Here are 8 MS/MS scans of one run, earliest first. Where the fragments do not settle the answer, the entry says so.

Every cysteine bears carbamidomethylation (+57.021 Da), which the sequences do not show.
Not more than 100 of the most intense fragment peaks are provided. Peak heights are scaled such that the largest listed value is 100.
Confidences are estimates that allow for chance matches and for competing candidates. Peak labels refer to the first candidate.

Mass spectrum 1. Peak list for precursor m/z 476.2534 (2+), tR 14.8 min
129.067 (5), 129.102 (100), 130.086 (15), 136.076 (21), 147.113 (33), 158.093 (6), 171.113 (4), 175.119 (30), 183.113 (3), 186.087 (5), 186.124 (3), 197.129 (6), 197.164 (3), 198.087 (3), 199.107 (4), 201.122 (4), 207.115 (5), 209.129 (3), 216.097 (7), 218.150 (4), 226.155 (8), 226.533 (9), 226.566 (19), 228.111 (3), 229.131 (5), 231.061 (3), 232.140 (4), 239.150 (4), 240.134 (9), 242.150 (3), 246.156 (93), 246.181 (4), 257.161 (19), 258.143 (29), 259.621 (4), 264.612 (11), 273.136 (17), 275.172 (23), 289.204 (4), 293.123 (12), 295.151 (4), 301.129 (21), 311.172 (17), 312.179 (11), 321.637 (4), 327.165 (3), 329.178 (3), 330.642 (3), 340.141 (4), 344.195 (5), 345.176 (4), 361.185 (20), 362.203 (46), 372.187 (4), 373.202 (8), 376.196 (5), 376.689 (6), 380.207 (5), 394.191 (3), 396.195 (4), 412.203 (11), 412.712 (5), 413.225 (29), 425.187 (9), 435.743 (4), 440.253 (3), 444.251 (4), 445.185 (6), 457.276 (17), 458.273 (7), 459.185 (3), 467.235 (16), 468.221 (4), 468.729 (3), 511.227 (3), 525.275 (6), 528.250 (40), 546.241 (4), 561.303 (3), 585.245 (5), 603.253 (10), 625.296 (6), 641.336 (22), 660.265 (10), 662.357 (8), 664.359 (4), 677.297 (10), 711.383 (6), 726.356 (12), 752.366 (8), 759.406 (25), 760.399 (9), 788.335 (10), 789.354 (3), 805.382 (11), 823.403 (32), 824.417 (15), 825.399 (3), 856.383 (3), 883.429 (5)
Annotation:
* 147.113 = y1+ +K
* 425.187 = y3+ +M[Oxidation]M
* 625.296 = y5+ +TV
* 726.356 = y6+ +T
* 823.403 = y7+ +P
* 412.203 = y7++
* 226.155 = b2+ +KP
* 805.382 = b7+
* 129.102 = y1-H2O+
* 130.086 = y1-NH3+
* 561.303 = y5-CH4SO+
* 662.357 = y6-CH4SO+
* 759.406 = y7-CH4SO+
* 380.207 = y7-CH4SO++
* 209.129 = b2-NH3+
* 394.191 = b7-H2O++
* 444.251 = precursor-CH4SO++
Best match: KPTTVM[Oxidation]MK (uncertain, 60%); alternatively KPTTVMM[Oxidation]K (outside chance, 25%)

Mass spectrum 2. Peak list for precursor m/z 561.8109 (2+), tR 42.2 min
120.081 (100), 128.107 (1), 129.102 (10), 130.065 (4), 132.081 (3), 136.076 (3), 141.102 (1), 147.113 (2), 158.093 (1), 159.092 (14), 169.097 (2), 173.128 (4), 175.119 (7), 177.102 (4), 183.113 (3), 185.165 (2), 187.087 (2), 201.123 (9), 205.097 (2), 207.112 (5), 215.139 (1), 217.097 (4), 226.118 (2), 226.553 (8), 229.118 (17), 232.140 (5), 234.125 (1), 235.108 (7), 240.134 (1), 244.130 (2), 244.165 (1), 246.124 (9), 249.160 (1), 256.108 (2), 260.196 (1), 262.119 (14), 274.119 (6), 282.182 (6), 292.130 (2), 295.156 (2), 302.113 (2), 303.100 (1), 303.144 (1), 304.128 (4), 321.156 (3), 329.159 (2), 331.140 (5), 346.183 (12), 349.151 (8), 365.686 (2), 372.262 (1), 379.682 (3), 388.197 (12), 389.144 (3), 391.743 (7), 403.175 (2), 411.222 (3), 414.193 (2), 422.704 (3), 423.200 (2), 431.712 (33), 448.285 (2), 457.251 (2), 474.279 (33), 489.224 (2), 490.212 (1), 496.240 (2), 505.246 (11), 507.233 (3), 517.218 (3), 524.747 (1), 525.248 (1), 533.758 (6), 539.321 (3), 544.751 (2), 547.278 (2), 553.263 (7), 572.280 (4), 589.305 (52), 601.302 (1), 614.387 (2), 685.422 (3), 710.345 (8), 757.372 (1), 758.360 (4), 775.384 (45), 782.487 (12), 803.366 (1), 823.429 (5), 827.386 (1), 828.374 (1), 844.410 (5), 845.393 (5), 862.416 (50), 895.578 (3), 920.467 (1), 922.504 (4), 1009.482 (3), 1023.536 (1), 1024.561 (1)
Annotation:
* 175.119 = y1+ +R
* 547.278 = y5+
* 710.345 = y6+ +Y
* 823.429 = y7+ +I
* 922.504 = y8+ +V
* 1023.536 = y9+ +T
* 201.123 = b2+ +VT
* 158.093 = y1-NH3+
* 183.113 = b2-H2O+
* 282.182 = b3-H2O+
* 173.128 = a2+
* 136.076 = immonium Y
Best match: VTVIYEATAR (probable, 90%)
Mods: none | Precursor mass error: -0.7 ppm | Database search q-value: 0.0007 | Order not fixed by the main ion series: E6-A9

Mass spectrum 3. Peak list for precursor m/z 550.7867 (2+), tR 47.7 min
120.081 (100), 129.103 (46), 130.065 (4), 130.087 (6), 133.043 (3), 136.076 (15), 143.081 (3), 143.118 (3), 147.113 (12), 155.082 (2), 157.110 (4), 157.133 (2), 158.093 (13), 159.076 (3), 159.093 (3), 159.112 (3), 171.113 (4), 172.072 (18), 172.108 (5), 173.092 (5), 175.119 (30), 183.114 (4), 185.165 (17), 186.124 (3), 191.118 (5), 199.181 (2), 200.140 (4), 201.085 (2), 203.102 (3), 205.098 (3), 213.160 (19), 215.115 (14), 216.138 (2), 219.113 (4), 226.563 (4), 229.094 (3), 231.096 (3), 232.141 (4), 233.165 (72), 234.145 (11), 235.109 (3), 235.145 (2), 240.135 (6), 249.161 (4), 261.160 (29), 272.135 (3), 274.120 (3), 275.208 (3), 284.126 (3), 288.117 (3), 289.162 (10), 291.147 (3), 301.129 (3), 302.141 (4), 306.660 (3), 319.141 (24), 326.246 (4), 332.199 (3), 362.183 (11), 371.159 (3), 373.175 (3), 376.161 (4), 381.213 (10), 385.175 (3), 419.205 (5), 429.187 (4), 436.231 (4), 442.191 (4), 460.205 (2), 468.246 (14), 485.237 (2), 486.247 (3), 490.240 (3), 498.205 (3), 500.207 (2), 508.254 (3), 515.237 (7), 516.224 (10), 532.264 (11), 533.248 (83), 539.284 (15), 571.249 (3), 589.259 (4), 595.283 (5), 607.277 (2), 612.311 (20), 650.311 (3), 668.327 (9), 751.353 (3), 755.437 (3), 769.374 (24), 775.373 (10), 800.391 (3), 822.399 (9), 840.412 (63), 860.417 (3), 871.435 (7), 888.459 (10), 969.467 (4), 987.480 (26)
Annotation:
* 147.113 = y1+ +K
* 234.145 = y2+ +S
* 381.213 = y3+ +F
* 468.246 = y4+ +S
* 539.284 = y5+ +A
* 668.327 = y6+ +E
* 769.374 = y7+ +T
* 840.412 = y8+ +A
* 987.480 = y9+ +F
* 261.160 = b2+ +IF
* 332.199 = b3+ +A
* 129.103 = y1-H2O+
* 130.087 = y1-NH3+
* 650.311 = y6-H2O+
* 822.399 = y8-H2O+
* 969.467 = y9-H2O+
* 485.237 = y9-H2O++
* 233.165 = a2+
* 155.082 = int(AT-H2O)
* 159.076 = int(AS)
* 173.092 = int(AT)
* 191.118 = int(FA-CO)
* 203.102 = int(TE-CO)
* 219.113 = int(FA)
* 231.096 = int(TE)
* 235.109 = int(SF)
* 373.175 = int(ATEA)
* 120.081 = immonium F
Best match: IFATEASFSK (secure, 99%)
Mods: none | Precursor mass error: +3.5 ppm | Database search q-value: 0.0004 | Order not fixed by the main ion series: none

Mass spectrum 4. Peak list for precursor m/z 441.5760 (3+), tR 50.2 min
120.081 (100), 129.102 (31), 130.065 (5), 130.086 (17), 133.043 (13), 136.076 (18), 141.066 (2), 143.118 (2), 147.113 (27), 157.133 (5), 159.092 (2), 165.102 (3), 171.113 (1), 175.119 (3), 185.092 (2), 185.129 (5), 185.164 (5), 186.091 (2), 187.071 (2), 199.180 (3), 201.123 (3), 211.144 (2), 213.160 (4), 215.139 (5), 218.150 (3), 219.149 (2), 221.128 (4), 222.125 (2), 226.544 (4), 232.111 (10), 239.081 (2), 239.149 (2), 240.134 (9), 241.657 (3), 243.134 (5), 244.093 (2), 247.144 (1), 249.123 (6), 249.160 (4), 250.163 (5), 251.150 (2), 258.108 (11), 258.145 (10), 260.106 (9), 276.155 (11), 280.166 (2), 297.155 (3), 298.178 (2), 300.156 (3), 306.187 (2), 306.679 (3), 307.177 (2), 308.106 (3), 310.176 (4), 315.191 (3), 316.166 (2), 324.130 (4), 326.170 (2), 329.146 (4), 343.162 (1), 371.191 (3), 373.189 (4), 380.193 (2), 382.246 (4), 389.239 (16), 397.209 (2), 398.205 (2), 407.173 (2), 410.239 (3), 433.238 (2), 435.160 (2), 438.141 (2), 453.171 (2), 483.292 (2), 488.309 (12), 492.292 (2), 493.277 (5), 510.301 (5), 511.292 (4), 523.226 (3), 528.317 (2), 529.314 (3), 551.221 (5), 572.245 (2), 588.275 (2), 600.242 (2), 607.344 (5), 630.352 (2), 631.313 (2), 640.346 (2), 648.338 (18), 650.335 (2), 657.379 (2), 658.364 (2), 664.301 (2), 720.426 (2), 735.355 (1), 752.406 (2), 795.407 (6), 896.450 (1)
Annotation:
* 147.113 = y1+ +K
* 276.155 = y2+ +E
* 389.239 = y3+ +L
* 488.309 = y4+ +V
* 648.338 = y5+ +C
* 795.407 = y6+ +F
* 398.205 = y6++
* 896.450 = y7+ +T
* 528.317 = b5+
* 129.102 = y1-H2O+
* 130.086 = y1-NH3+
* 258.145 = y2-H2O+
* 631.313 = y5-NH3+
* 239.149 = b2-H2O+
* 240.134 = b2-NH3+
* 120.081 = b2-H2O++
* 297.155 = b3-NH3+
* 410.239 = b4-NH3+
* 510.301 = b5-H2O+
* 511.292 = b5-NH3+
* 143.118 = int(GL-CO)
* 171.113 = int(GL)
* 185.164 = int(VL-CO)
* 213.160 = int(VL)
* 215.139 = int(LT)
* 221.128 = int(TF-CO)
* 232.111 = int(CV-CO)
* 243.134 = int(LE)
* 249.123 = int(TF)
* 260.106 = int(CV)
* 308.106 = int(FC)
* 373.189 = int(CVL)
* 407.173 = int(FCV)
* 133.043 = immonium C(cam)
Best match: QKGLTFCVLEK (secure, 99%)
Mods: only the fixed ones | Precursor mass error: -0.2 ppm | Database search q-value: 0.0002 | Order not fixed by the main ion series: Q1-L4

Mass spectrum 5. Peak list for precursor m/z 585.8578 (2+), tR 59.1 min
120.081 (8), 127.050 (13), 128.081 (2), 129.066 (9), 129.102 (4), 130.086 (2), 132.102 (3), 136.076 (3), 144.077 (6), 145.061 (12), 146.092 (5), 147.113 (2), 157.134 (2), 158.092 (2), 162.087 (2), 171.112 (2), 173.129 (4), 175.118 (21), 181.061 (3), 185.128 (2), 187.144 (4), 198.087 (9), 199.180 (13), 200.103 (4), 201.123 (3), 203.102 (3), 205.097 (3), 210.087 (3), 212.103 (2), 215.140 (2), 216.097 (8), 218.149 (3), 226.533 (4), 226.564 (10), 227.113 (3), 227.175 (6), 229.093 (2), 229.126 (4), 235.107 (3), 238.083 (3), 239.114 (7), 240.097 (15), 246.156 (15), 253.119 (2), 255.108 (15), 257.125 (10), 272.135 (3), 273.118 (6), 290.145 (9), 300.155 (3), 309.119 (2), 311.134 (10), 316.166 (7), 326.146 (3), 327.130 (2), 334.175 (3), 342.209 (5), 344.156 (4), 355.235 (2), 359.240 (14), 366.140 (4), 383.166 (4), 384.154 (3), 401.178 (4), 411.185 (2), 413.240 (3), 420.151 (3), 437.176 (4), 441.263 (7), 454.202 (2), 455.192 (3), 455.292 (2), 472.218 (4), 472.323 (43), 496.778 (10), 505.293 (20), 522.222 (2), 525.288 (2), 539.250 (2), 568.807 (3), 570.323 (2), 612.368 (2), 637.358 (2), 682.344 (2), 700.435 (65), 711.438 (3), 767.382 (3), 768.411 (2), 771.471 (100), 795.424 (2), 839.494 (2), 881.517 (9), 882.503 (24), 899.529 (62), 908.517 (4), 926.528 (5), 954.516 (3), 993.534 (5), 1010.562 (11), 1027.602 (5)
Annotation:
* 132.102 = y1+ +L
* 227.175 = b2+ +II
* 355.235 = b3+ +Q
* 612.368 = b5+ +KE
* 711.438 = b6+ +V
* 839.494 = b7+ +Q
* 926.528 = b8+ +S
* 908.517 = b8-H2O+
* 199.180 = a2+
Best match: IIQKEVQSIL (probable, 90%)
Mods: none | Precursor mass error: -0.8 ppm | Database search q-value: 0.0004 | Order not fixed by the main ion series: K4-E5

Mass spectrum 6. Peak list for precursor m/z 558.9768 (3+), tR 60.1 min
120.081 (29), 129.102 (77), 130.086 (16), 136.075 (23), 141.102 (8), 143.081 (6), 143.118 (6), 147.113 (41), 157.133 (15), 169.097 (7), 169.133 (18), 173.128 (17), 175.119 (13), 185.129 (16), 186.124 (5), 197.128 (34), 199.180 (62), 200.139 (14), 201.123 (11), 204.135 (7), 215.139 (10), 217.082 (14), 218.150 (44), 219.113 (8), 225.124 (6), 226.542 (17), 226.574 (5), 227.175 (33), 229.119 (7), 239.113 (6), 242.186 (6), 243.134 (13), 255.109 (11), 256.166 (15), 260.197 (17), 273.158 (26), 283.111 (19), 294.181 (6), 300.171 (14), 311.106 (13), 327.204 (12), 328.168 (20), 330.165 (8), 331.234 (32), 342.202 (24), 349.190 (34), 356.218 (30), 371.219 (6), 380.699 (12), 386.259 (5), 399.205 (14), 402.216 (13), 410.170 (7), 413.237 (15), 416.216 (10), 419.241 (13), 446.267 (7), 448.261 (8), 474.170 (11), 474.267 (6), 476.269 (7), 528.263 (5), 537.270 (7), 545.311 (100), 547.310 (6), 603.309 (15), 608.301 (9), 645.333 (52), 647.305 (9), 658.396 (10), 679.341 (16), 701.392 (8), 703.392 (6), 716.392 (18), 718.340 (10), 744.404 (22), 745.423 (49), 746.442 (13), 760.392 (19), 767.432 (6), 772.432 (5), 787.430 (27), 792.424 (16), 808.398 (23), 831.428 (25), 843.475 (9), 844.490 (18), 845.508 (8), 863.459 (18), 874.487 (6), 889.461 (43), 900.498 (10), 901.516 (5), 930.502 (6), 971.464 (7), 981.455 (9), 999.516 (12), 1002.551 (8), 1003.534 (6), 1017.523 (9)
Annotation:
* 147.113 = y1+ +K
* 218.150 = y2+ +A
* 349.190 = y3+ +M
* 448.261 = y4+ +V
* 545.311 = y5+ +P
* 273.158 = y5++
* 658.396 = y6+ +I
* 745.423 = y7+ +S
* 844.490 = y8+ +V
* 242.186 = b2+ +IK
* 760.392 = b6+
* 380.699 = b6++
* 831.428 = b7+ +A
* 416.216 = b7++
* 930.502 = b8+ +V
* 1017.523 = b9+ +S
* 129.102 = y1-H2O+
* 130.086 = y1-NH3+
* 200.139 = y2-H2O+
* 201.123 = y2-NH3+
* 767.432 = b7-CH4SO+
* 999.516 = b9-H2O+
* 328.168 = int(PVM)
* 399.205 = int(PVMA)
Best match: IKEIM[Oxidation]EAVSIPVMAK (secure, 99%)
Mods: oxidation on M5 | Precursor mass error: -0.6 ppm | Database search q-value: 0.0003 | Order not fixed by the main ion series: I1-K2, E3-E6
Probably mixed in: AAIALAAGADFK/2 at m/z 559.81, with b2+ 143.081, b3+ 256.166, y2+ 294.181, b4+ 327.204, y5+ 537.270, y6+ 608.301, y7+ 679.341, y8+ 792.424, y9+ 863.459

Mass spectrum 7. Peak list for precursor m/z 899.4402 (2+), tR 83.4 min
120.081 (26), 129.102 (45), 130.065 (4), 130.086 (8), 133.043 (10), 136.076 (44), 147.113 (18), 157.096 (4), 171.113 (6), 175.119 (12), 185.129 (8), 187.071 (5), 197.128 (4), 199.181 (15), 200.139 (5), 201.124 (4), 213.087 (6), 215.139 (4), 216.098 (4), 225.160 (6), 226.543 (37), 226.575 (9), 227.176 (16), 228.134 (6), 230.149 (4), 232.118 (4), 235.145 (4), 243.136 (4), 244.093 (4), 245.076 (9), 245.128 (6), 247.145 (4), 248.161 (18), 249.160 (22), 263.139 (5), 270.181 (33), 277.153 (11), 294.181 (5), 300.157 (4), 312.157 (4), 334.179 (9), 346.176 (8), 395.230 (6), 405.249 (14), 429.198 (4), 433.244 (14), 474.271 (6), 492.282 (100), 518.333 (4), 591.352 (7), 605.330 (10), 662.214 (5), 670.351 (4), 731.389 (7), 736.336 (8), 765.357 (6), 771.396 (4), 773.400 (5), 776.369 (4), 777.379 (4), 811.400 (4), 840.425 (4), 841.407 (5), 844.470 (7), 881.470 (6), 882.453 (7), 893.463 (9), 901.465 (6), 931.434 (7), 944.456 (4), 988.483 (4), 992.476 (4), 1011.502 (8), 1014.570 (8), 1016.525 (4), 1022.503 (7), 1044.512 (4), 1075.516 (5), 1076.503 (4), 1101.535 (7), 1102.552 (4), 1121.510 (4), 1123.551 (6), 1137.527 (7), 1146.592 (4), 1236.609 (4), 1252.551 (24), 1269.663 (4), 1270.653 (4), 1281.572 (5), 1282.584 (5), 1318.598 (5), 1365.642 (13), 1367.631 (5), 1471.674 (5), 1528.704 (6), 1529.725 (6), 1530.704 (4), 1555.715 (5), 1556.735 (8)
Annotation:
* 147.113 = y1+ +K
* 248.161 = y2+ +T
* 395.230 = y3+ +F
* 492.282 = y4+ +P
* 591.352 = y5+ +V
* 893.463 = y8+ +GNM
* 1022.503 = y9+ +E
* 1137.527 = y10+ +D
* 1252.551 = y11+ +D
* 1365.642 = y12+ +I
* 1528.704 = y13+ +Y
* 157.096 = b2+ +VG
* 270.181 = b3+ +I
* 433.244 = b4+ +Y
* 1076.503 = b10+
* 130.086 = y1-NH3+
* 230.149 = y2-H2O+
* 474.271 = y4-H2O+
* 841.407 = y15-NH3++
* 129.102 = a2+
* 405.249 = a4+
* 171.113 = int(GI)
* 187.071 = int(EG)
* 197.128 = int(VP)
* 245.076 = int(DE)
* 245.128 = int(PF)
* 249.160 = int(IY-CO)
* 277.153 = int(IY)
* 334.179 = int(GIY)
* 346.176 = int(PFT)
* 120.081 = immonium F
* 136.076 = immonium Y
Best match: VGIYIDDEGNMVPFTK (secure, 99%)
Mods: none | Precursor mass error: +0.2 ppm | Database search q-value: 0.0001 | Order not fixed by the main ion series: V1-G2, G9-N10

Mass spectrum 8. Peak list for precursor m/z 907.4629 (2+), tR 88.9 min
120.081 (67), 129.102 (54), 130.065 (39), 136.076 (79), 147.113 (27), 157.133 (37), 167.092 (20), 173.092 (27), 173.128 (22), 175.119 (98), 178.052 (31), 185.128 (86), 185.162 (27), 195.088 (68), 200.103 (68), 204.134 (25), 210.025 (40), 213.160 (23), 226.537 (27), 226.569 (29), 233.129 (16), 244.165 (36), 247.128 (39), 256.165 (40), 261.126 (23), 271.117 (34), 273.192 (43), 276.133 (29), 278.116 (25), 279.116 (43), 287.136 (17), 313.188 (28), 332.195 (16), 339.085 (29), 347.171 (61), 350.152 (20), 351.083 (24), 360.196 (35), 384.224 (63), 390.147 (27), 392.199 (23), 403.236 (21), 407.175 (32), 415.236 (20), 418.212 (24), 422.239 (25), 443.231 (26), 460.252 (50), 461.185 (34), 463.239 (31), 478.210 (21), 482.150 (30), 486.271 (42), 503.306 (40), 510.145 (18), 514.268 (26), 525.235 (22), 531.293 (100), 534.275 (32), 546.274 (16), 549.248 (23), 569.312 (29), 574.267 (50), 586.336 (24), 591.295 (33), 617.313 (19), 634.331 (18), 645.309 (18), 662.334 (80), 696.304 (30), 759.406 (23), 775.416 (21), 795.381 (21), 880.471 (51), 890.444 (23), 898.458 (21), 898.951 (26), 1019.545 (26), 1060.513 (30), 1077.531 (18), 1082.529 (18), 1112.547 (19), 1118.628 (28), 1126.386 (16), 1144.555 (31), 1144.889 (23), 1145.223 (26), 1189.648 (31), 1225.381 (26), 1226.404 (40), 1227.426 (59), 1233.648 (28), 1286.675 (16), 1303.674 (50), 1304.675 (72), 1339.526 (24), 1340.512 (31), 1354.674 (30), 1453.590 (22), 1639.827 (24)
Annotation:
* 175.119 = y1+ +R
* 403.236 = y3+ +VE
* 460.252 = y4+ +G
* 759.406 = y7+ +GIE
* 1019.545 = y9+ +IF
* 1118.628 = y10+ +V
* 1233.648 = y11+ +D
* 278.116 = b2+ +YN
* 696.304 = b5+ +FRD
* 795.381 = b6+ +V
* 1112.547 = b9+ +IFG
* 1354.674 = b11+ +IE
* 1639.827 = b14+ +GVE
* 287.136 = y2-NH3+
* 443.231 = y4-NH3+
* 407.175 = b3-H2O+
* 890.444 = b7-H2O+
* 898.458 = precursor-H2O++
* 898.951 = precursor-NH3++
* 120.081 = immonium F
* 136.076 = immonium Y
Best match: YNFRDVIFGIEGVER (secure, 99%)
Mods: none | Precursor mass error: -2.6 ppm | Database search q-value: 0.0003 | Order not fixed by the main ion series: Y1-N2, F3-R4, I7-F8, I10-E11, V13-E14

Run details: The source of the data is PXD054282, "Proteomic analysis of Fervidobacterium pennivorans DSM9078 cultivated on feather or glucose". The sample was sourced from Fervidobacterium pennivorans DSM 9078. Experimental condition: strain: DSM 9078; genome: CP003260. Cleavage enzyme: trypsin. Recorded on Orbitrap Exploris 480.